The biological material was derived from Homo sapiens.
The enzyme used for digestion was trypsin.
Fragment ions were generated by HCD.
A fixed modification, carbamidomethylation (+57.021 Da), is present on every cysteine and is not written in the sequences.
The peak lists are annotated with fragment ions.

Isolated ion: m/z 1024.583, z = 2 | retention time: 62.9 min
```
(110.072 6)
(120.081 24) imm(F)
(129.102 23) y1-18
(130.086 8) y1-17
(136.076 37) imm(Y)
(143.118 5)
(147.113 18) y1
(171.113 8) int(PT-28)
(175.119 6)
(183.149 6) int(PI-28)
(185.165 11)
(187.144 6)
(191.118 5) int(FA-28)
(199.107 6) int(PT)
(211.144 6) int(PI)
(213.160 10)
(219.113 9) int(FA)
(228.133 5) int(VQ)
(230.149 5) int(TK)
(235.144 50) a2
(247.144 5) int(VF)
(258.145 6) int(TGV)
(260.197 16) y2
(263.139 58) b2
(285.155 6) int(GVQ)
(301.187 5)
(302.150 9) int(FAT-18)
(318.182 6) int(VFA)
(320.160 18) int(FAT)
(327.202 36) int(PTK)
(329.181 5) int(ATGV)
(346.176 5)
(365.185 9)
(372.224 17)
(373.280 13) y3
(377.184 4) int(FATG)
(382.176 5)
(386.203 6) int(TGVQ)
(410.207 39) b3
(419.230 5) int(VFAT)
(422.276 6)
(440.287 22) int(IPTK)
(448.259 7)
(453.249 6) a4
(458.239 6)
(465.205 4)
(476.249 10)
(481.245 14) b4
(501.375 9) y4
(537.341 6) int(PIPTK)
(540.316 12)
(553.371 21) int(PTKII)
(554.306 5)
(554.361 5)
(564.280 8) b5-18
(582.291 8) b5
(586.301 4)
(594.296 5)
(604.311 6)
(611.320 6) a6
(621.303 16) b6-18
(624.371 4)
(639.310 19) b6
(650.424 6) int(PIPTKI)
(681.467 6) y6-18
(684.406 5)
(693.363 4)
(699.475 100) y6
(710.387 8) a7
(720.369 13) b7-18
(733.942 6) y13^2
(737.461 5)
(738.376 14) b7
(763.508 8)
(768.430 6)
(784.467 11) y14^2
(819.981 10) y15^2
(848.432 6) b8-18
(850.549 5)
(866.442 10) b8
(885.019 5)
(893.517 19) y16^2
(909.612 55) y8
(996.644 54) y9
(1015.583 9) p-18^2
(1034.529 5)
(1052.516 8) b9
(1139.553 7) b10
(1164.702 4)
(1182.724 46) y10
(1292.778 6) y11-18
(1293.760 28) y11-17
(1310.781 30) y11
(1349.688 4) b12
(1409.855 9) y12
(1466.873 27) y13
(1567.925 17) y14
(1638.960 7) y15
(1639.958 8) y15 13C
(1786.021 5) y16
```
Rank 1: YVFATGVQWSPIPTKIIK
Conf.: 0.99
PTMs: none
Formula: C100H154N22O24
Matched intensity: 84%
Bonds covered: 14 of 17
Source protein: Beta,beta-carotene 15,15'-dioxygenase (BCO1, Q9HAY6)
Residues: 420-437
Precursor neutral mass: 2047.151 Da
Order not fixed by the main ion series: Y1-V2, P11-I12, P13-T14